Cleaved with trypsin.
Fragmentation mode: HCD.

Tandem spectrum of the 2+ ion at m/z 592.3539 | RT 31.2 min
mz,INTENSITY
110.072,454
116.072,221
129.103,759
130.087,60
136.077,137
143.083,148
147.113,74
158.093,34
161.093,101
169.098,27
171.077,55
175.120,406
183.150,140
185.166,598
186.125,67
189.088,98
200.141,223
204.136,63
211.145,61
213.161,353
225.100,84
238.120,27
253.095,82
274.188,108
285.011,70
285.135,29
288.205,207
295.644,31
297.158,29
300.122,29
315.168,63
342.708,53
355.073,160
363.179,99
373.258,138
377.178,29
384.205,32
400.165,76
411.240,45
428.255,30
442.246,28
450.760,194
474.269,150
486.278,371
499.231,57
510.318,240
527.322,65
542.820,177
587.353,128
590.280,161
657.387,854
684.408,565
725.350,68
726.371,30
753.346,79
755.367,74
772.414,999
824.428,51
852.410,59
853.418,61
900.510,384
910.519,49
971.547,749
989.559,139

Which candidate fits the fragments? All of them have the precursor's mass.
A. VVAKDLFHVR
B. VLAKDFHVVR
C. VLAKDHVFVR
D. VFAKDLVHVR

Answer: B
Matches (b and y ions) = 5 for A, 14 for B, 12 for C and 6 for D.

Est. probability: 99%
Peak labels: 110.072 -> immonium H, 158.093 -> y1-17, 175.120 -> y1, 185.166 -> a2, 200.141 -> internal AK, 213.161 -> b2, 274.188 -> y2, 285.135 -> internal FH, 315.168 -> internal AKD, 373.258 -> y3, 384.205 -> internal FHV, 400.165 -> internal DFH, 428.255 -> internal LAKD, 442.246 -> y7-17^2, 450.760 -> y7^2, 486.278 -> y8^2, 499.231 -> internal DFHV, 510.318 -> y4, 527.322 -> b5, 542.820 -> y9^2, 657.387 -> y5, 772.414 -> y6, 900.510 -> y7, 910.519 -> b8, 971.547 -> y8